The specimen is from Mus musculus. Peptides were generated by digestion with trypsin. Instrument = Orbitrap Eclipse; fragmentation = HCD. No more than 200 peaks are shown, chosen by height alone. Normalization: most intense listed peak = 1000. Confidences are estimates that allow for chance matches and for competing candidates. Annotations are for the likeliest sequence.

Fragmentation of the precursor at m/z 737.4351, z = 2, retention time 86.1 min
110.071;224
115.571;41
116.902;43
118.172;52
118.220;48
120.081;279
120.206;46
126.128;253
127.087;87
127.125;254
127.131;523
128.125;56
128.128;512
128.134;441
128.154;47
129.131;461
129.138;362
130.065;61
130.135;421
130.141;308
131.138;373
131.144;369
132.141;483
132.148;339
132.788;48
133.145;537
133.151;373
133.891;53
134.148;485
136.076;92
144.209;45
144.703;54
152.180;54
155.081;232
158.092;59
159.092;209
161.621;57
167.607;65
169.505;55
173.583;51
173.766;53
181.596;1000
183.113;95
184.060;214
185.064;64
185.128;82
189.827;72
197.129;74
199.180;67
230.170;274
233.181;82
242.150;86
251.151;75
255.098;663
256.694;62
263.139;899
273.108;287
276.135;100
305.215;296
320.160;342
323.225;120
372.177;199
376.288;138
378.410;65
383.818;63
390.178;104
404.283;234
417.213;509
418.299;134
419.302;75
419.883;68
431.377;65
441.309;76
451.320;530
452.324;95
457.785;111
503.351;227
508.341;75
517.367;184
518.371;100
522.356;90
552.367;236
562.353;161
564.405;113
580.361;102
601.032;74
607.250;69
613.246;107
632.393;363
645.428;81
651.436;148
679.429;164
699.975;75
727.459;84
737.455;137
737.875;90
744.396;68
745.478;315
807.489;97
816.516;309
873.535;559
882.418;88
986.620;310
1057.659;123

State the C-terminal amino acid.
Phenylalanine (F).

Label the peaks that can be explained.
y2 (263.139) | y3 (320.160) | y4 (417.213) | b1 (404.283) | b2 (503.351) | b3 (632.393) | b4 (745.478) | b5 (816.516) | b6 (873.535) | b7 (986.620) | b8 (1057.659) | a1 (376.288) | int LAG (242.150) | Imm-F (120.081) | cleaved tag (305.215) | reporter ion (126.128) | reporter ion (127.125) | reporter ion (127.131) | reporter ion (128.125) | reporter ion (128.128) | reporter ion (128.134) | reporter ion (129.131) | reporter ion (129.138) | reporter ion (130.135) | reporter ion (130.141) | reporter ion (131.138) | reporter ion (131.144) | reporter ion (132.141) | reporter ion (132.148) | reporter ion (133.145) | reporter ion (133.151) | reporter ion (134.148)

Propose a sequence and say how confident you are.
[TMTpro]-VVELAGLAPGPF
Conf.: 99%

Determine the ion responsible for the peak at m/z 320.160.
m/z 320.160 is assigned as y3, that is, the last 3 residues (GPF), charge 1+.

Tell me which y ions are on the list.
y2, y3 and y4.

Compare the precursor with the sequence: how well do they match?
We calculate m/z 737.4355, so the error is -0.5 ppm.

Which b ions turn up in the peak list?
b1, b2, b3, b4, b5, b6, b7 and b8.